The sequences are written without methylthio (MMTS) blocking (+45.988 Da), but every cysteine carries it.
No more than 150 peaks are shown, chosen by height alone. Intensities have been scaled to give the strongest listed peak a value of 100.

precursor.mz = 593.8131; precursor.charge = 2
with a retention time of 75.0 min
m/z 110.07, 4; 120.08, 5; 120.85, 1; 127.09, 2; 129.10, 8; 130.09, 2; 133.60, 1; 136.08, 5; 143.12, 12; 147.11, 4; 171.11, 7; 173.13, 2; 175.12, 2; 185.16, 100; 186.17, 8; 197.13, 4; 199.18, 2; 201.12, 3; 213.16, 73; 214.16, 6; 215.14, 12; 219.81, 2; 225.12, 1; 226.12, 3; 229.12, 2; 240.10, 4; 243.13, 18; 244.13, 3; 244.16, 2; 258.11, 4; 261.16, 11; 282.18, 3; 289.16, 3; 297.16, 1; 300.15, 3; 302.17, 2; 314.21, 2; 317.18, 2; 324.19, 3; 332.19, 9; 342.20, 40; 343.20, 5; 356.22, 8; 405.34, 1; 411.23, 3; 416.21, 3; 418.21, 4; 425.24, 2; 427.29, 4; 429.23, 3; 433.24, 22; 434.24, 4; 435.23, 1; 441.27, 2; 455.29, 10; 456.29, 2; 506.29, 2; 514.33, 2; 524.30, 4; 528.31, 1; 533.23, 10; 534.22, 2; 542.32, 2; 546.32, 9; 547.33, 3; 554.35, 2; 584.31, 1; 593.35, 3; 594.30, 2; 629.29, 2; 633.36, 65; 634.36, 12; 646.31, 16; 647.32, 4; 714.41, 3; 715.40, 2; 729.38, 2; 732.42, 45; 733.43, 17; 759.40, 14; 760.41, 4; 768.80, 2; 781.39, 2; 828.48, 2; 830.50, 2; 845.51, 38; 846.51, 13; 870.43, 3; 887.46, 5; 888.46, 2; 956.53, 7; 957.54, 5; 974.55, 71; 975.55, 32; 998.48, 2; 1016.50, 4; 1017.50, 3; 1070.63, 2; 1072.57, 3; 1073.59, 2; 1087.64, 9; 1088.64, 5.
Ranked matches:
1. GLEQLLDENR - probable
Precursor mass error: +10.7 ppm
Bond coverage: 8 of 9
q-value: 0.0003
Protein: Cullin-4A (Cul4a, B2RYJ3)
Taxon: Rattus norvegicus
Order taken from the database: G1-L2
Peak labels:
m/z 143.12: a2
m/z 171.11: b2
m/z 175.12: y1
m/z 289.16: y2
m/z 300.15: b3
m/z 418.21: y3
m/z 435.23: y7-H2O^2
m/z 533.23: y4
m/z 629.29: y5-NH3
m/z 646.31: y5
m/z 647.32: y5 isotope
m/z 759.40: y6
m/z 760.41: y6 isotope
m/z 870.43: y7-NH3
m/z 887.46: y7
m/z 888.46: y7 isotope
m/z 998.48: y8-H2O
m/z 1016.50: y8
m/z 1017.50: y8 isotope

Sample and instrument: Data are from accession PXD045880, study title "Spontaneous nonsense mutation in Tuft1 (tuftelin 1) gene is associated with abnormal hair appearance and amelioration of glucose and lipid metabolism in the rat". Taxon: Rattus norvegicus. Sample conditions: strain: BXH6 recombinant inbred; material: liver; genotype: wild type. Digested with trypsin. How were the spectra acquired? On Orbitrap Exploris 480, using HCD.